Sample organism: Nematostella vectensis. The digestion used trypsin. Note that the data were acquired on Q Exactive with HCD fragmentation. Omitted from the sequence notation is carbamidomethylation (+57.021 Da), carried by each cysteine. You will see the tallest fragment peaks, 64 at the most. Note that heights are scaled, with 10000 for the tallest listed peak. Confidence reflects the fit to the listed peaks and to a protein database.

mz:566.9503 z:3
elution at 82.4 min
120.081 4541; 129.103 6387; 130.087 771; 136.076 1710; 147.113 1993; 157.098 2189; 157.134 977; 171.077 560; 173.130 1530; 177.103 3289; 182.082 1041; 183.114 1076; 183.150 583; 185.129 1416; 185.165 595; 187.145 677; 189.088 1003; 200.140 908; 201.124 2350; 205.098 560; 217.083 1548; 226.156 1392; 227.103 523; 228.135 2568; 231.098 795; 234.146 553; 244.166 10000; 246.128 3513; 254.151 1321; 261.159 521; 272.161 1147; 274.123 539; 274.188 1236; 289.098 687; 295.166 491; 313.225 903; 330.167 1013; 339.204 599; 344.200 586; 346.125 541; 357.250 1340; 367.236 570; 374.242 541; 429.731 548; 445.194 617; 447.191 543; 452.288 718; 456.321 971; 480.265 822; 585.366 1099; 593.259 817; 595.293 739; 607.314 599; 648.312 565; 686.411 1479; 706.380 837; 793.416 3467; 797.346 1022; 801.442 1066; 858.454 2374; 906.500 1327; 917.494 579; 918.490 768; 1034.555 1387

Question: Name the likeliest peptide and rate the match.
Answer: GFKFDSDTDTEVIPK (near certain)

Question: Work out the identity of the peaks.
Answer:
  120.08 imm F
  129.10 y1-H2O
  130.09 y1-NH3
  147.11 y1
  177.10 a2
  205.10 b2
  226.16 y2-H2O
  244.17 y2
  330.17 int. TEV
  346.13 int. DTE
  357.25 y3
  445.19 int. DTEV
  456.32 y4
  480.27 b4
  585.37 y5
  595.29 b5
  686.41 y6
  797.35 b7
  801.44 y7

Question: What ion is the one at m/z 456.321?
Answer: m/z: 456.321 | Ion: y4 | Description: the last 4 residues (VIPK), charge 1+

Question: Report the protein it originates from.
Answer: glutamine--fructose-6-phosphate transaminase (isomerizing) (NEMVEDRAFT_v1g175439, A7SXV0), residues 132 to 146.

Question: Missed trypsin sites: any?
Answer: 1 (after K3).